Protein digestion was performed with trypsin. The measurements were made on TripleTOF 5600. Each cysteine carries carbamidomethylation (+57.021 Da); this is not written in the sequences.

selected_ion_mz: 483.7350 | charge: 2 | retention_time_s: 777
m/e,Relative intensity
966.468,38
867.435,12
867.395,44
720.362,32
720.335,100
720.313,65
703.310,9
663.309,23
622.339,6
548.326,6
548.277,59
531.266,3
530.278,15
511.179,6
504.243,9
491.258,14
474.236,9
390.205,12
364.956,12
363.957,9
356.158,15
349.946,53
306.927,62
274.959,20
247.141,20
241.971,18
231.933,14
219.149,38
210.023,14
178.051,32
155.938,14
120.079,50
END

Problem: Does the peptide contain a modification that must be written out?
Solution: Nope.

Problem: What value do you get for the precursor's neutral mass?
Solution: 965.455 Da, where the mass equals 2 times (m/z − 1.00728).

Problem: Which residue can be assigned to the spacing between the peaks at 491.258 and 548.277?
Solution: The peaks are 57.019 apart, matching glycine (G) with residue mass 57.021.

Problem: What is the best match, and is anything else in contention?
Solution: VFGDGTNTR
How sure: 99%
Lower-ranked matches: -

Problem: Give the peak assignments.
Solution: 390.205 (y3 +NTR) | 491.258 (y4 +T) | 548.277 (y5 +G) | 663.309 (y6 +D) | 720.335 (y7 +G) | 867.395 (y8 +F) | 247.141 (b2 +VF) | 474.236 (y4-NH3) | 530.278 (y5-H2O) | 703.310 (y7-NH3) | 219.149 (a2) | 966.468 (precursor) | 120.079 (imm F)

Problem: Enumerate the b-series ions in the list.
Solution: b2.

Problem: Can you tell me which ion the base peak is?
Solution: The peak at m/z 720.335 is y7: the last 7 residues (GDGTNTR), charge 1+.